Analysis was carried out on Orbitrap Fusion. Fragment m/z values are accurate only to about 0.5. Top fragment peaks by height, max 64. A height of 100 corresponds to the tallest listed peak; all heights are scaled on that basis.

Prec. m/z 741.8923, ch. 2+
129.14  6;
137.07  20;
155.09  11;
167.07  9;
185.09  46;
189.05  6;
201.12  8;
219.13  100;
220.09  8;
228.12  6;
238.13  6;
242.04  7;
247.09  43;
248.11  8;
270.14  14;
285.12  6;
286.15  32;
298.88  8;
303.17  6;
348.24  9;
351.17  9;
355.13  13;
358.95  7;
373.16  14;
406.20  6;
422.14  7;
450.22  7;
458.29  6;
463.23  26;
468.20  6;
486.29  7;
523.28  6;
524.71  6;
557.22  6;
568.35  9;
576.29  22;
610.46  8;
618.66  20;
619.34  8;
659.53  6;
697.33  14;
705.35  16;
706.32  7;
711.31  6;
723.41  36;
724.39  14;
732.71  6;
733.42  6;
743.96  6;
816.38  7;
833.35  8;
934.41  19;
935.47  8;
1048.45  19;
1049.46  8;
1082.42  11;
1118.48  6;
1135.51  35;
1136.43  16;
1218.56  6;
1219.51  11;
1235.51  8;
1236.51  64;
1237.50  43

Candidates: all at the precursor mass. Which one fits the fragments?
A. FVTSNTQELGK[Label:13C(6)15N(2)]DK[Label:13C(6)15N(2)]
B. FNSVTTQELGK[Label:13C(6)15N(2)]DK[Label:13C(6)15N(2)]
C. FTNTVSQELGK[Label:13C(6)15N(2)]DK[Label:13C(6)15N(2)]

A
The b and y ion matches total 17 for A, 9 for B and 7 for C.

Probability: 99%
Identified fragments:
y1 155.09
y2 270.14
y3 406.20
y4 463.23
y5 576.29
y6 705.35
y7 833.35
y8 934.41
y9 1048.45
y9++ 524.71
y10 1135.51
y10++ 568.35
y11 1236.51
y11++ 618.66
b2 247.09
b3 348.24
y1-H2O 137.07
y7-NH3 816.38
y10-NH3 1118.48
y11-H2O 1218.56
y11-NH3 1219.51
a2 219.13
y6 isotope 706.32
y8 isotope 935.47
y10 isotope 1136.43
y11 isotope 1237.50